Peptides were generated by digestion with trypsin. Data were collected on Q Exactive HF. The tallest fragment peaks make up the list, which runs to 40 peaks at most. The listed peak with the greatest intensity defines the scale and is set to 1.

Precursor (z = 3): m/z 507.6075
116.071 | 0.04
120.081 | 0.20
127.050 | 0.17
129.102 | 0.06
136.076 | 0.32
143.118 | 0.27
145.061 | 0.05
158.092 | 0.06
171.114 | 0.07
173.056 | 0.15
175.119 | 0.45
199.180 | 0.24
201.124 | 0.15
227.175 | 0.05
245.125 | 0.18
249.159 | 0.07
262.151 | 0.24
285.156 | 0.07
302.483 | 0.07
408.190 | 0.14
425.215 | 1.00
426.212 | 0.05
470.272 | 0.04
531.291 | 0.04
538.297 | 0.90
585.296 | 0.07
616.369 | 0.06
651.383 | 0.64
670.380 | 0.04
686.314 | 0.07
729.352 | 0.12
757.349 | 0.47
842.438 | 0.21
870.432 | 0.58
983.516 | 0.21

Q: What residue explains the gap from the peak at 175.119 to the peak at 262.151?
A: The gap amounts to 87.032; the matching residue is serine (S) at residue mass 87.032.

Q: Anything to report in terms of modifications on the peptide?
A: No reportable modification.

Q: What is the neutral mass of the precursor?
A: The expression (m/z − 1.00728) × 3 evaluates to 1519.801 Da.

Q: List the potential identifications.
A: GDDLREAILLYSR (almost certain)

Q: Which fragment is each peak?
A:
136.076 imm Y
145.061 a(2)
158.092 y(1)-NH3
173.056 b(2)
175.119 y(1)
199.180 int IL-CO
227.175 int IL
245.125 y(2)-NH3
262.151 y(2)
408.190 y(3)-NH3
425.215 y(3)
470.272 int LREA
538.297 y(4)
651.383 y(5)
686.314 b(6)
729.352 a(7)
757.349 b(7)
842.438 a(8)
870.432 b(8)
983.516 b(9)